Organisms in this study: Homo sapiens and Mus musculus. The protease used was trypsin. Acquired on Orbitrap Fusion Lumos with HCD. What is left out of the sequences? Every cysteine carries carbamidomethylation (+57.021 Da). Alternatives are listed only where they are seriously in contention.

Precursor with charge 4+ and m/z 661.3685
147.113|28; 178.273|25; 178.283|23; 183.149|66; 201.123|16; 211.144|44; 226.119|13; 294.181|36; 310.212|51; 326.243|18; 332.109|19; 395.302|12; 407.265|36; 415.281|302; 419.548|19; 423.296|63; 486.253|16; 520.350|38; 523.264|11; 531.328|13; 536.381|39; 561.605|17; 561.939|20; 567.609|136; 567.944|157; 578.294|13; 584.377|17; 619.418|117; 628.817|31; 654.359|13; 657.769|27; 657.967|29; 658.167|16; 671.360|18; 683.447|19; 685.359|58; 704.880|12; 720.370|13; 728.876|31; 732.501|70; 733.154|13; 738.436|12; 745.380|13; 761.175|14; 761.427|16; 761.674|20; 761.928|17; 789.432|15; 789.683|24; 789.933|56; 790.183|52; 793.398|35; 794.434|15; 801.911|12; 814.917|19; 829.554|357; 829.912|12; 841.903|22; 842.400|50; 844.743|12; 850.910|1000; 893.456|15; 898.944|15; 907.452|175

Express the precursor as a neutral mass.
The calculation (m/z − 1.00728) × 4 returns 2641.445 Da.

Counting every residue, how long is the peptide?
The peptide has 22 residues.

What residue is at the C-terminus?
Lysine, written K.

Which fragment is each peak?
147.113 y1, 183.149 internal IP-28, 201.123 internal LS, 211.144 internal IP, 294.181 y2, 310.212 y5^2, 326.243 internal IVI, 332.109 internal SED, 407.265 y3, 415.281 y7^2, 419.548 b10^3, 423.296 internal IPIV, 486.253 b12^3, 520.350 y4, 536.381 internal PIVII, 567.609 b14^3, 567.944 b14^3 isotope, 578.294 b9^2, 619.418 y5, 628.817 b10^2, 683.447 internal PIVIIF, 685.359 b11^2, 728.876 b12^2, 732.501 y6, 793.398 b13^2, 829.554 y7, 841.903 b14-18^2, 842.400 b14-17^2, 850.910 b14^2, 898.944 b15-17^2, 907.452 b15^2

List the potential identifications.
(-17.03)-QGRFYLRHNTLSEDIPIVIIFK, secure

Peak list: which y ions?
y1, y2, y3, y4, y5, y6 and y7.